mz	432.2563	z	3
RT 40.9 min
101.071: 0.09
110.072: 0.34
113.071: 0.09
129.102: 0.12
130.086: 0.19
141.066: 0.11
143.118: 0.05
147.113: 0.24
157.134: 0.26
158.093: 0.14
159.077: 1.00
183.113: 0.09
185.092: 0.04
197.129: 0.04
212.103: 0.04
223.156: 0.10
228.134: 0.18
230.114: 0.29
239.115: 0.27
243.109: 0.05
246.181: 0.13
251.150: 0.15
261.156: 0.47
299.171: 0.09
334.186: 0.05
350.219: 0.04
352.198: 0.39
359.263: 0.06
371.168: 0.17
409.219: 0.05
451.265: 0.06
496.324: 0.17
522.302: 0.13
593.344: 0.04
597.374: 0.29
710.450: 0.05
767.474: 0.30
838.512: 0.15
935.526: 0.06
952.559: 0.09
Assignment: TGALNAGITHLVK
How sure: firm
Chemical formula: C57H99N17O17
Theoretical neutral mass: 1293.7405 Da
Bond coverage: 11 of 12
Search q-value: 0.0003
Protein: C4-dicarboxylate anaerobic carrier (HMPREF9195_01153, A0AA87NS42)
Location: 73-85
Measured neutral mass: 1293.747 Da
Residues the ladder does not order: T1-G2
Peak labels:
101.071: 0.09 n/a
110.072: 0.34 immonium H
113.071: 0.09 n/a
129.102: 0.12 y1-18
130.086: 0.19 y1-17
141.066: 0.11 b2-18
143.118: 0.05 n/a
147.113: 0.24 y1
157.134: 0.26 n/a
158.093: 0.14 n/a
159.077: 1.00 b2
183.113: 0.09 n/a
185.092: 0.04 n/a
197.129: 0.04 n/a
212.103: 0.04 b3-18
223.156: 0.10 int. HL-28
228.134: 0.18 int. LN
230.114: 0.29 b3
239.115: 0.27 int. TH
243.109: 0.05 int. NAG
246.181: 0.13 y2
251.150: 0.15 int. HL
261.156: 0.47 n/a
299.171: 0.09 int. ALN
334.186: 0.05 int. ITH-18
350.219: 0.04 int. HLV
352.198: 0.39 int. ITH
359.263: 0.06 y3
371.168: 0.17 n/a
409.219: 0.05 int. GITH
451.265: 0.06 int. THLV
496.324: 0.17 y4
522.302: 0.13 n/a
593.344: 0.04 n/a
597.374: 0.29 y5
710.450: 0.05 y6
767.474: 0.30 y7
838.512: 0.15 y8
935.526: 0.06 y9-17
952.559: 0.09 y9

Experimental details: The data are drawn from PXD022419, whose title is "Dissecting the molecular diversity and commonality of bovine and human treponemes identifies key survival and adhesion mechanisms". Recorded for this sample: material: cell pellet. The digestion used trypsin. Data were collected on Q Exactive.